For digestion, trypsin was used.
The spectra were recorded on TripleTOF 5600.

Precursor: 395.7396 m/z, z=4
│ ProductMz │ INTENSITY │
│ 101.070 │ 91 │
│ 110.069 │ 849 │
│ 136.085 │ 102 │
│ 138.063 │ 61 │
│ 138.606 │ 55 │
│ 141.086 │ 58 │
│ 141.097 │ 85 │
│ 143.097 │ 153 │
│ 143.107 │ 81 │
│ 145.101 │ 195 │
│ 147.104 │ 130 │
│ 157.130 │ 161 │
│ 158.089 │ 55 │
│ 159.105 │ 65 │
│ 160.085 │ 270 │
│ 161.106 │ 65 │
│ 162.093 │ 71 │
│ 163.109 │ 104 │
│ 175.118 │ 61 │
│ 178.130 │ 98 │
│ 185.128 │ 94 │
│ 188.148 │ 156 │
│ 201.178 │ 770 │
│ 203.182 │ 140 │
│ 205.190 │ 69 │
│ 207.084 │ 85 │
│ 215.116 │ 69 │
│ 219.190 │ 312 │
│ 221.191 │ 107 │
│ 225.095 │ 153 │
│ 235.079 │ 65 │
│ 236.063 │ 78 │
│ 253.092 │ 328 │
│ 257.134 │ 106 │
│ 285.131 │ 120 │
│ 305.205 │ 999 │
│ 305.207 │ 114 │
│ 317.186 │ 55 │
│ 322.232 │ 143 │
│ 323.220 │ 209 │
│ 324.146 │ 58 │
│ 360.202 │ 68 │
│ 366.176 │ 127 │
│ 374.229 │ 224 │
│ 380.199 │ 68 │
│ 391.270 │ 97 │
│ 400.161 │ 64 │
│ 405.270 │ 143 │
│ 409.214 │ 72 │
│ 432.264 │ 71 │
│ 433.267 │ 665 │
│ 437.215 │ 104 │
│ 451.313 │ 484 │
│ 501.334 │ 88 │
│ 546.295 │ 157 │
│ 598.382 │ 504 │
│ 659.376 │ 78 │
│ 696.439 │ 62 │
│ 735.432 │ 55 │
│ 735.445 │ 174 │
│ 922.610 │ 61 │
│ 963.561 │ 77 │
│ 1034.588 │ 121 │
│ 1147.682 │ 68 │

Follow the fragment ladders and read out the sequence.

Since the precursor at m/z 395.7396 has charge 4+, its neutral mass is 1578.929 Da.

Here is the y series, read from the C-terminus and starting from water plus a proton (19.018):
y1 451.313: +432.295 = K(+304.21)
y2 598.382: +147.069 = F
y3 735.445: +137.063 = H
y5 963.561: +228.116 = possibly D + L/I, or E + V (order not shown)
y6 1034.588: +71.027 = A
y7 1147.682: +113.094 = L/I
Delta (MH+ - last y): 432.25 = Q with the terminal +304.21

These singly charged ions give only part of the sequence: [iTRAQ8plex]-QLA<228.116>HFK[iTRAQ8plex]. Any L could be I.

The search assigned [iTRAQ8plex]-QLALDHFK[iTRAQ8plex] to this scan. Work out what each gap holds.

LD weighs 228.111, for the gap of 228.116.
The peptide's calculated mass is 1578.934 Da.

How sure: very strong, 99%
Marked peaks:
imm(H): 110.07
b1: 433.27
y2: 598.38
y1: 451.31
y3: 735.45
a1: 405.27
internal LDH: 366.18
y6: 1034.59
internal ALDH: 437.22
imm(Q): 101.07
y5: 963.56
y7: 1147.68
internal DHF: 400.16